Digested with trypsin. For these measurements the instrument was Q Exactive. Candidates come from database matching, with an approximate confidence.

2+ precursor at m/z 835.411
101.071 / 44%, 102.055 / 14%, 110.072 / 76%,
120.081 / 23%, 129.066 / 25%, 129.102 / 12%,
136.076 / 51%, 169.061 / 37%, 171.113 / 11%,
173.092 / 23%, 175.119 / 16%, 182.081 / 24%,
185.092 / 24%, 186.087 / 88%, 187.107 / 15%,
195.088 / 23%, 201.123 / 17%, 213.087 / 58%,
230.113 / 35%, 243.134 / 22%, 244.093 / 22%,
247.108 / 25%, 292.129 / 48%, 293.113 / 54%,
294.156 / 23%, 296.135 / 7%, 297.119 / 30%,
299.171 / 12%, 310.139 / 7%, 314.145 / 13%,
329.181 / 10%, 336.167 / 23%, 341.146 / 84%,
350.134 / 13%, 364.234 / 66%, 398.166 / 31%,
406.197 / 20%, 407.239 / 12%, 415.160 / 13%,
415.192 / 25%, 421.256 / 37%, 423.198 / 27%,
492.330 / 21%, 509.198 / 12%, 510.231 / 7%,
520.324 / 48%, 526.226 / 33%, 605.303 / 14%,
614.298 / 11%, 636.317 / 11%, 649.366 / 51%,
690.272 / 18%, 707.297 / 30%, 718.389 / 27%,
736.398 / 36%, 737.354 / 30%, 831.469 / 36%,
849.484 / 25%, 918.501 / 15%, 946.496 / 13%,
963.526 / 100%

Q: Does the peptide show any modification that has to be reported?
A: No modifications to list.

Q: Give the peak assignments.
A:
  182.081 y1 +Y
  310.139 y2 +Q
  707.297 y6
  364.234 b3 +ILH
  421.256 b4 +G
  520.324 b5 +V
  649.366 b6 +E
  736.398 b7 +S
  849.484 b8 +L
  963.526 b9 +N
  292.129 y2-H2O
  293.113 y2-NH3
  350.134 y3-NH3
  690.272 y6-NH3
  718.389 b7-H2O
  831.469 b8-H2O
  946.496 b9-NH3
  492.330 a5
  294.156 internal-HGV
  314.145 internal-QGQ
  341.146 internal-PDQ
  398.166 internal-PDQG
  407.239 internal-LHGV
  423.198 internal-HGVE
  526.226 internal-PDQGQ
  101.071 Imm-Q
  102.055 Imm-E
  110.072 Imm-H
  136.076 Imm-Y

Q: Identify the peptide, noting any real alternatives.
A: ILHGVESLNPDQGQY (confident)